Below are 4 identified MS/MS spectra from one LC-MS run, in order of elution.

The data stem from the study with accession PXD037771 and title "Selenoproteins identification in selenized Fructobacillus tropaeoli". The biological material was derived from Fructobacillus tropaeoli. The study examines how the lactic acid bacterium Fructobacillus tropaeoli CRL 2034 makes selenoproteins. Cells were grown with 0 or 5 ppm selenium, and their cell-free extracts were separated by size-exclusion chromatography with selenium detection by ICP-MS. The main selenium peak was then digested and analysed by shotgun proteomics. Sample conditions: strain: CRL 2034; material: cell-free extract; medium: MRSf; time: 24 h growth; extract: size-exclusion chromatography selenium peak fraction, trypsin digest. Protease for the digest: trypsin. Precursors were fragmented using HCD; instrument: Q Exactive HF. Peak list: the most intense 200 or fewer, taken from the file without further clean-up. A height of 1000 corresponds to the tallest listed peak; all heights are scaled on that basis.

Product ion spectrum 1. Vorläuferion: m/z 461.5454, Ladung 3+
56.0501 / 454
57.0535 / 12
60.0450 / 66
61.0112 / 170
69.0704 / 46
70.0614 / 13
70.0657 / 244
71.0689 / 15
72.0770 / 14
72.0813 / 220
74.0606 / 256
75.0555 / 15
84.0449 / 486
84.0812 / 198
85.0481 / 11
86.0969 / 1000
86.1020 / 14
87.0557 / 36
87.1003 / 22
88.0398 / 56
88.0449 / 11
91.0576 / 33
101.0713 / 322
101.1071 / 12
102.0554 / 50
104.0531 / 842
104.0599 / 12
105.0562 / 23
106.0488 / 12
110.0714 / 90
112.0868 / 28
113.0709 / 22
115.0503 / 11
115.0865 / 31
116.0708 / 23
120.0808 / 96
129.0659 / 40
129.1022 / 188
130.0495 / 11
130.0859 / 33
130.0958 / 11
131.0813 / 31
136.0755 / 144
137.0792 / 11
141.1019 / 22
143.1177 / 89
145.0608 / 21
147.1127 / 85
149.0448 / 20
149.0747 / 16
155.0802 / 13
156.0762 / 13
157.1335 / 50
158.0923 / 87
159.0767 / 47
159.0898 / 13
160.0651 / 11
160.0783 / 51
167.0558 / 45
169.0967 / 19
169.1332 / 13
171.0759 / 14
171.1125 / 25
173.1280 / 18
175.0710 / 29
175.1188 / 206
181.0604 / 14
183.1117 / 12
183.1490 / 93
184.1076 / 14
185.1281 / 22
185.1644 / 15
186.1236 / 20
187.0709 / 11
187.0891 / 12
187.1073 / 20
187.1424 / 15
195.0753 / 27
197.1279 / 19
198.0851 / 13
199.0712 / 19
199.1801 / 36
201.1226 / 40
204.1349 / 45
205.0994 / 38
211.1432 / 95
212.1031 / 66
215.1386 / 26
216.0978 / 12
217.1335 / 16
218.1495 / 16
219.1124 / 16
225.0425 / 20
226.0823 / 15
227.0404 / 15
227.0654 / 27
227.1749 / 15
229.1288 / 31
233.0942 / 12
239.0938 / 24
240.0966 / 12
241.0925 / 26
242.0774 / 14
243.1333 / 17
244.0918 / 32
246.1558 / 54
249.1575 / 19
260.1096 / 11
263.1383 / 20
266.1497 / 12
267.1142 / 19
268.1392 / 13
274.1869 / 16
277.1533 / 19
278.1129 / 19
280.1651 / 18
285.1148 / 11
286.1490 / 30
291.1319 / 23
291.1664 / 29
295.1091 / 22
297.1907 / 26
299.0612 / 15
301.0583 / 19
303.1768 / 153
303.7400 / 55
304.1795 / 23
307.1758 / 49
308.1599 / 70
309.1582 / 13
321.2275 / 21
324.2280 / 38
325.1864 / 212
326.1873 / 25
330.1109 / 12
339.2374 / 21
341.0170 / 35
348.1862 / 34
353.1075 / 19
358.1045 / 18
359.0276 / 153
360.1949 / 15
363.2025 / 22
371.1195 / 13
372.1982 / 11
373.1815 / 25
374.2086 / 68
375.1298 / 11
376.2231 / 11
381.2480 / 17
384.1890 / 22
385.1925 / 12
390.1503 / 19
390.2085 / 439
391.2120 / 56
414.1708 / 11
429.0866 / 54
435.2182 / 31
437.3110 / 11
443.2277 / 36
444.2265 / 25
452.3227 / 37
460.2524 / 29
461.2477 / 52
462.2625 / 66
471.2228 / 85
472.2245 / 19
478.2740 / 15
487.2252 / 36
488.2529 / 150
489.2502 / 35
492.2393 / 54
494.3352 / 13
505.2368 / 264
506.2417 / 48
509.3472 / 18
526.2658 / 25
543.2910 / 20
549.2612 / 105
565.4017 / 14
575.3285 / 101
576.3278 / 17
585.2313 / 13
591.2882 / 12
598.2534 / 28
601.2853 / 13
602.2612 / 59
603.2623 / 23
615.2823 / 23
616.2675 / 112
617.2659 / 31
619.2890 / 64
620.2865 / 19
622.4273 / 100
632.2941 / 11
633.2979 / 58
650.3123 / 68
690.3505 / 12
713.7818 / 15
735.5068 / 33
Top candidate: NPIYMMQDSGAR [almost certain, 99%]
PTMs: none; Elemental formula: C57H91N17O19S2; Protein match: DNA-directed RNA polymerase subunit beta' (rpoC, A0A3F3H2A3); Protein's organism: Fructobacillus tropaeoli; Stretches of unproven order: N1-P2
Explained peaks: 175.1188 is y1; 246.1558 is y2; 303.1768 is y3; 390.2085 is y4; 505.2368 is y5; 633.2979 is y6; 212.1031 is b2; 325.1864 is b3; 488.2529 is b4; 619.2890 is b5; 158.0923 is y1-17; 229.1288 is y2-17; 286.1490 is y3-17; 372.1982 is y4-18; 373.1815 is y4-17; 487.2252 is y5-18; 615.2823 is y6-18; 616.2675 is y6-17; 195.0753 is b2-17; 307.1758 is b3-18; 308.1599 is b3-17; 471.2228 is b4-17; 601.2853 is b5-18; 602.2612 is b5-17; 87.0557 is a1; 184.1076 is a2; 297.1907 is a3; 460.2524 is a4; 129.0659 is int. GA; 145.0608 is int. SG; 183.1490 is int. PI-28; 198.0851 is int. SGA-18; 211.1432 is int. PI; 216.0978 is int. SGA; 244.0918 is int. QD; 249.1575 is int. IY-28; 267.1142 is int. YM-28; 277.1533 is int. IY; 295.1091 is int. YM; 374.2086 is int. PIY; 375.1298 is int. MQD; 60.0450 is immonium S; 70.0657 is immonium P; 84.0449 is immonium Q-17; 86.0969 is immonium L/I; 88.0398 is immonium D; 101.0713 is immonium Q; 104.0531 is immonium M; 112.0868 is immonium R-17; 136.0755 is immonium Y; 71.0689 is immonium P 13C; 85.0481 is immonium Q-17 13C; 87.1003 is immonium L/I 13C; 105.0562 is immonium M 13C; 137.0792 is immonium Y 13C; 304.1795 is y3 13C; 326.1873 is b3 13C; 391.2120 is y4 13C; 472.2245 is b4-17 13C; 506.2417 is y5 13C; 603.2623 is b5-17 13C; 617.2659 is y6-17 13C; 620.2865 is b5 13C
Probably mixed in: KPLLIGITGGSGSGK/3 at m/z 462.28, with 147.1127 is y1; 204.1349 is y2; 291.1664 is y3; 339.2374 is b3; 348.1862 is y4; 435.2182 is y5; 452.3227 is b4; 492.2393 is y6; 549.2612 is y7; 622.4273 is b6; 650.3123 is y8; 735.5068 is b7

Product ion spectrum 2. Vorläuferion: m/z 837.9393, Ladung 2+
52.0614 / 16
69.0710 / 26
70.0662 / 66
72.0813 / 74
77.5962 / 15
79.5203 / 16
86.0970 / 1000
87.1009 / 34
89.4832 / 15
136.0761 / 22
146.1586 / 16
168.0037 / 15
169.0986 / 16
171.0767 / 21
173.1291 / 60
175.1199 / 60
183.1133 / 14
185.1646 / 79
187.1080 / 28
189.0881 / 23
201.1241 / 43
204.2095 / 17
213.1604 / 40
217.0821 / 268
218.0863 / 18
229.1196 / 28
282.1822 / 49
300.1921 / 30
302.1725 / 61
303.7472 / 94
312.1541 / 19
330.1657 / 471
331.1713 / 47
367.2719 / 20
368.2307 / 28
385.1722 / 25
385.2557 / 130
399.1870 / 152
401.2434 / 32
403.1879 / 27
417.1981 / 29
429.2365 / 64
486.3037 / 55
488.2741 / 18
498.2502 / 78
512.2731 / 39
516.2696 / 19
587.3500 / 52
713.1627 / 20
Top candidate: TDIVSIGDTWTTPLR [almost certain, 99%]
PTMs: none; Elemental formula: C74H119N19O25; Protein match: Lipoprotein (FTRO_0060640, A0A3F3HAB5); Protein's organism: Fructobacillus tropaeoli; Stretches of unproven order: T1-D2, I6-W10, P13-L14
Explained peaks: 175.1199 is y1; 385.2557 is y3; 486.3037 is y4; 587.3500 is y5; 217.0821 is b2; 330.1657 is b3; 429.2365 is b4; 516.2696 is b5; 368.2307 is y3-17; 312.1541 is b3-18; 498.2502 is b5-18; 189.0881 is a2; 302.1725 is a3; 488.2741 is a5; 169.0986 is int. VS-18; 173.1291 is int. SI-28; 183.1133 is int. SI-18; 185.1646 is int. IV-28; 187.1080 is int. VS; 201.1241 is int. SI; 213.1604 is int. IV; 229.1196 is int. DI; 282.1822 is int. IVS-18; 300.1921 is int. IVS; 70.0662 is immonium P; 72.0813 is immonium V; 86.0970 is immonium L/I; 87.1009 is immonium L/I 13C; 218.0863 is b2 13C; 331.1713 is b3 13C

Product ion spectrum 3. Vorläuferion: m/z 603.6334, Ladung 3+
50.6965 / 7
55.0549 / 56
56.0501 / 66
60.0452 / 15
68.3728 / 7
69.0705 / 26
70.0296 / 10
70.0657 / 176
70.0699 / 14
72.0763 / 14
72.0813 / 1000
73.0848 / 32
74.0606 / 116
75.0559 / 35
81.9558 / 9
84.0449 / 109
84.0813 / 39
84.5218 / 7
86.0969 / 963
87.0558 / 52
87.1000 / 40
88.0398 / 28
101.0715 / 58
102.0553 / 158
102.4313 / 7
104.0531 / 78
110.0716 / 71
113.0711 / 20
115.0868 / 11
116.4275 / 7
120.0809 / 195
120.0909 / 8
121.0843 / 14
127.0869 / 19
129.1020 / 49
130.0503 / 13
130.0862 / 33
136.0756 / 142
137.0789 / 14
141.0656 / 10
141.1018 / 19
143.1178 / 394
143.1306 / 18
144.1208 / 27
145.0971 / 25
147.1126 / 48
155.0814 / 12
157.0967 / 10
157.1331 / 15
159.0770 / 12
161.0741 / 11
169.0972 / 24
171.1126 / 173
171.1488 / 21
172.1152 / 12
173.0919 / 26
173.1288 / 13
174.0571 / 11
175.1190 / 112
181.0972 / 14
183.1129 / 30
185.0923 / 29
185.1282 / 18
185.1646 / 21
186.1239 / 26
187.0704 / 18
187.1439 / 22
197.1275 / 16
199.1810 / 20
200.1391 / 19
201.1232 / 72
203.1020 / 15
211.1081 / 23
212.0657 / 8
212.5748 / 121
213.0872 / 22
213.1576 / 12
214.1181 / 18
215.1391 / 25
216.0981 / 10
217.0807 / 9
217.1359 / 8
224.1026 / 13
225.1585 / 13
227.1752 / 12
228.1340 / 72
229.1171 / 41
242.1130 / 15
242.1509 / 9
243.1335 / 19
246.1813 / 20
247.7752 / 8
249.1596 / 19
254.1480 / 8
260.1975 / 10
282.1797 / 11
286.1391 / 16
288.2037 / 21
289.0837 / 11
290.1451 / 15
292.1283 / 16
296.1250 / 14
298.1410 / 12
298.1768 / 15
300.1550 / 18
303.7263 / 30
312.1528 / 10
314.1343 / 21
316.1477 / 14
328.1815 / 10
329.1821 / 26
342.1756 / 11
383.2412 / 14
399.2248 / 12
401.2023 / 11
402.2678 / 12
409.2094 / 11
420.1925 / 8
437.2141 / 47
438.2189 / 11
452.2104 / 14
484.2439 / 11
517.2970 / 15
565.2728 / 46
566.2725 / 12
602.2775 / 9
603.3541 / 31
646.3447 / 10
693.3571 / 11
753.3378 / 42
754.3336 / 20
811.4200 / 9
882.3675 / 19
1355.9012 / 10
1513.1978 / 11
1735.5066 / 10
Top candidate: GIETTLNVVEGMQFDR [almost certain, 99%]
PTMs: none; Elemental formula: C77H125N21O27S; Protein match: Chaperonin GroEL (groEL, A0A3F3GZF0); Protein's organism: Fructobacillus tropaeoli; Stretches of unproven order: G1-I2, T5-E10, G11-M12
Explained peaks: 175.1190 is y1; 290.1451 is y2; 437.2141 is y3; 565.2728 is y4; 753.3378 is y6; 171.1126 is b2; 300.1550 is b3; 401.2023 is b4; 484.2439 is b5-18; 811.4200 is b8-17; 143.1178 is a2; 159.0770 is int. EG-28; 185.0923 is int. TT-18; 186.1239 is int. NV-28; 187.0704 is int. EG; 187.1439 is int. TL-28; 197.1275 is int. TL-18; 200.1391 is int. LN-28; 201.1232 is int. VE-28; 203.1020 is int. TT; 211.1081 is int. VE-18; 214.1181 is int. NV; 215.1391 is int. TL; 228.1340 is int. LN; 229.1171 is int. VE; 243.1335 is int. IE; 286.1391 is int. VEG; 329.1821 is int. TLN; 72.0813 is immonium V; 74.0606 is immonium T; 84.0449 is immonium E-18; 86.0969 is immonium L/I; 87.0558 is immonium N; 88.0398 is immonium D; 101.0715 is immonium Q; 102.0553 is immonium E; 104.0531 is immonium M; 120.0809 is immonium F; 73.0848 is immonium V 13C; 87.1000 is immonium L/I 13C; 121.0843 is immonium F 13C; 144.1208 is a2 13C; 172.1152 is b2 13C; 438.2189 is y3 13C; 566.2725 is y4 13C

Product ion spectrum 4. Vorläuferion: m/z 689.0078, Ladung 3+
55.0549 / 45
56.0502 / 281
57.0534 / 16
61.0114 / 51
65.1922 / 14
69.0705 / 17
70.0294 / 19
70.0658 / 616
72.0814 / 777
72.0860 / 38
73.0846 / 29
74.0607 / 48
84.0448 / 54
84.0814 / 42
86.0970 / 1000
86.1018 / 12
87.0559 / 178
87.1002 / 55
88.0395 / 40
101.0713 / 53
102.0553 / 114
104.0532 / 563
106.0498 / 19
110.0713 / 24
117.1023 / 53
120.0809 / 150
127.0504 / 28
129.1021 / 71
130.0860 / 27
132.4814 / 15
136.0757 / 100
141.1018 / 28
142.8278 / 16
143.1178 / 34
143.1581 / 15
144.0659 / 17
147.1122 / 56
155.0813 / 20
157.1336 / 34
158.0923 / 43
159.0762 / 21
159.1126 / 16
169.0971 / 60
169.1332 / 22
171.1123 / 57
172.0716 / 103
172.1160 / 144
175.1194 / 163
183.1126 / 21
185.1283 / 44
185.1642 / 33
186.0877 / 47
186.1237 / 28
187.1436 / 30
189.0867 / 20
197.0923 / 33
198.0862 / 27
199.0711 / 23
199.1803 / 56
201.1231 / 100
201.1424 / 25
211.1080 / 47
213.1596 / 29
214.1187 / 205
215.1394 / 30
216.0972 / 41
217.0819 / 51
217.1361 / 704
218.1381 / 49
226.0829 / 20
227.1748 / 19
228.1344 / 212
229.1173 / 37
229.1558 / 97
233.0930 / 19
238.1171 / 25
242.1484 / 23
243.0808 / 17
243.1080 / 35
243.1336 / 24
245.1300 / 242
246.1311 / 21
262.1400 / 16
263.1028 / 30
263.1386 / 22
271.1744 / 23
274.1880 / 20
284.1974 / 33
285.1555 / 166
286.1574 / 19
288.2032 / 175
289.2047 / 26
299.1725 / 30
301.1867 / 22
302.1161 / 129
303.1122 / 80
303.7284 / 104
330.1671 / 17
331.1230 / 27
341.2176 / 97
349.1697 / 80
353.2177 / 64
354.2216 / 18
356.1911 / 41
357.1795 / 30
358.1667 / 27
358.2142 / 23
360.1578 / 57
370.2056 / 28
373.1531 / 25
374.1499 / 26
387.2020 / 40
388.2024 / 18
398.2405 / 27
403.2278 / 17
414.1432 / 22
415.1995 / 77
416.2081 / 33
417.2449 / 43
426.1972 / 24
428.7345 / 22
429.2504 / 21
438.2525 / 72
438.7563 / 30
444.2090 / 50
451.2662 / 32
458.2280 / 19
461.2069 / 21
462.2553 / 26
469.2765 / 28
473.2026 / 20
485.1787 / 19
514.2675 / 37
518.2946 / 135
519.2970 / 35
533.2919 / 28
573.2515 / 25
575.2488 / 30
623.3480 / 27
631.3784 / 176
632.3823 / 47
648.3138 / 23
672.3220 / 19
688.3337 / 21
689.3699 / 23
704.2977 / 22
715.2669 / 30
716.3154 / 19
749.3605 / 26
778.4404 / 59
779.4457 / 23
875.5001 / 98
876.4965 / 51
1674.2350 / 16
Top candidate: MIDTGGLEMGNAPFLTEIR [almost certain, 99%]
PTMs: none; Elemental formula: C89H145N23O29S2; Protein match: GTPase Der (der, A0ABM9MLR9); Protein's organism: Fructobacillus tropaeoli; Stretches of unproven order: M1-I2, L7-A12
Explained peaks: 175.1194 is y1; 288.2032 is y2; 417.2449 is y3; 518.2946 is y4; 631.3784 is y5; 778.4404 is y6; 875.5001 is y7; 438.2525 is y7(2+); 245.1300 is b2; 360.1578 is b3; 461.2069 is b4; 575.2488 is b6; 158.0923 is y1-17; 271.1744 is y2-17; 429.2504 is y7-18(2+); 217.1361 is a2; 141.1018 is int. AP-28; 143.1178 is int. GL-28; 159.0762 is int. TG; 169.0971 is int. AP; 171.1123 is int. GL; 172.0716 is int. GN; 186.0877 is int. NA; 187.1436 is int. LT-28; 189.0867 is int. DT-28; 198.0862 is int. TGG-18; 199.0711 is int. DT-18; 201.1231 is int. ID-28; 215.1394 is int. LT; 216.0972 is int. TGG; 217.0819 is int. DT; 228.1344 is int. GGL; 229.1173 is int. ID; 243.1080 is int. GNA; 243.1336 is int. LE; 303.1122 is int. MGN; 330.1671 is int. IDT; 331.1230 is int. DTGG; 357.1795 is int. GGLE; 358.2142 is int. PFL; 374.1499 is int. MGNA; 70.0658 is immonium P; 74.0607 is immonium T; 84.0448 is immonium E-18; 86.0970 is immonium L/I; 87.0559 is immonium N; 88.0395 is immonium D; 102.0553 is immonium E; 104.0532 is immonium M; 120.0809 is immonium F; 87.1002 is immonium L/I 13C; 218.1381 is a2 13C; 246.1311 is b2 13C; 289.2047 is y2 13C; 438.7563 is y7(2+) 13C; 519.2970 is y4 13C; 632.3823 is y5 13C; 779.4457 is y6 13C; 876.4965 is y7 13C
Probably mixed in: VNAIAPGM[+15.9949]IVSDMTDALSDK/3 at m/z 688.67, with 147.1122 is y1; 214.1187 is b2; 262.1400 is y2; 285.1555 is b3; 349.1697 is y3; 398.2405 is b4; 462.2553 is y4; 469.2765 is b5; 533.2919 is y5; 623.3480 is b7